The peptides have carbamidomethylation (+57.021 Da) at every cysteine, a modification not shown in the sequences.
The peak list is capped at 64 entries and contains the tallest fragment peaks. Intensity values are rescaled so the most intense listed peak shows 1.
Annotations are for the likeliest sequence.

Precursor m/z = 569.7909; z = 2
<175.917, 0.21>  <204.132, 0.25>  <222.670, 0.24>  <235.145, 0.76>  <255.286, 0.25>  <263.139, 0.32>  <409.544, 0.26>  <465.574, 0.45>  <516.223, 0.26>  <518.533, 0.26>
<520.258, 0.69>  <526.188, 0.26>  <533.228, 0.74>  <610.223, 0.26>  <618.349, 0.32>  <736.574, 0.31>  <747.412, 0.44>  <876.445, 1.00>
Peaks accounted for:
235.145,a(2)
263.139,b(2)
520.258,y(8)++
618.349,y(5)
747.412,y(6)
876.445,y(7)
Hits: {"VYEESIKDR": "very high, 99%"}
Modified residues: none; Formula: C49H79N13O18; Mass error: +0.6 ppm; Source protein: Propionate--CoA ligase (acs, O67872); Observed mass: 1137.567 Da

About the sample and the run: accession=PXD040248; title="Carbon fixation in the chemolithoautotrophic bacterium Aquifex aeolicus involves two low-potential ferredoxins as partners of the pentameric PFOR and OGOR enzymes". The specimen is from Aquifex aeolicus. Sample details: strain: VF5; material: cells; medium: SME mineral medium with H2/CO2 and thiosulfate; time: late exponential phase; extract: soluble fraction. Peptides were produced with trypsin as the protease. Mass spectrometer: Q Exactive. Fragmentation method: HCD.